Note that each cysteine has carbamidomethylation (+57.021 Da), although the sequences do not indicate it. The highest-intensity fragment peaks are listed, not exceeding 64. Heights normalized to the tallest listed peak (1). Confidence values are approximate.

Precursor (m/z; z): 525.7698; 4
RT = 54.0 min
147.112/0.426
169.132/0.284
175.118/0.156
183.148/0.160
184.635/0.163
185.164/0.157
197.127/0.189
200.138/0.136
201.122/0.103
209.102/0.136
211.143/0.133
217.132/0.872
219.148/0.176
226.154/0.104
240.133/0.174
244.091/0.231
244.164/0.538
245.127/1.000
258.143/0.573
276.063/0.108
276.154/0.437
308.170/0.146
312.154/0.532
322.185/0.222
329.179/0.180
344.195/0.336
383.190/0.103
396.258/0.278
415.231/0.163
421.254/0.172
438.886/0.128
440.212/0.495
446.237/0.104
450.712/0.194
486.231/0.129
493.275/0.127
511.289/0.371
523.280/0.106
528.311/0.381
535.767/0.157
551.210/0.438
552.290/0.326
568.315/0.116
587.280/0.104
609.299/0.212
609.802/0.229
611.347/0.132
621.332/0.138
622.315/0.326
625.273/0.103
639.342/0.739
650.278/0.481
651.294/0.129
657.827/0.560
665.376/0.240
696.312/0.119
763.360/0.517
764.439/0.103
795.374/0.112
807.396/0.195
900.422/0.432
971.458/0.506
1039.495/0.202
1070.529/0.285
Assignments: {"147.112": "y1", "169.132": "int(PV-CO)", "197.127": "int(PV)", "200.138": "b2", "209.102": "int(AH)", "217.132": "int(FP-CO)", "244.091": "int(DQ)", "245.127": "int(FP)", "258.143": "y2-H2O", "276.063": "int(CD)", "276.154": "y2", "308.170": "int(VAH)", "312.154": "int(PVD)", "322.185": "int(AHL)", "344.195": "int(PFV)", "383.190": "int(APVD)", "396.258": "b4", "415.231": "int(PFVA)", "421.254": "int(VAHL)", "438.886": "y11^3", "440.212": "int(PVDQ)", "450.712": "y7^2", "486.231": "y8^2", "493.275": "b5-H2O", "511.289": "b5", "535.767": "y9^2", "551.210": "y4", "552.290": "int(PFVAH)", "587.280": "int(PVDQF)", "609.299": "y10^2", "609.802": "y10^2 isotope", "611.347": "a6", "621.332": "b6-H2O", "622.315": "b6-NH3", "639.342": "b6", "650.278": "y5", "657.827": "y11^2", "665.376": "int(PFVAHL)", "763.360": "y6", "900.422": "y7", "971.458": "y8", "1070.529": "y9"}
Top candidate: KAPVDQFPFVAHLVCDEK (0.99)
Modified residues: only the fixed ones | Elemental formula: C96H146N24O27S | Bonds covered: 14 of 17 | Protein: 60S ribosomal protein L10 (PTTT1_LOCUS41520, A0A8J9TUZ2) | Measured neutral mass: 2099.050 Da

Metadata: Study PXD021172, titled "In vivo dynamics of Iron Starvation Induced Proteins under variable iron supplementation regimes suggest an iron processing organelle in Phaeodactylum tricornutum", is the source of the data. Derived from Phaeodactylum tricornutum. Recorded for this sample: material: cells. The protein sample was treated with trypsin for digestion. What were the spectra measured on? Q Exactive Plus.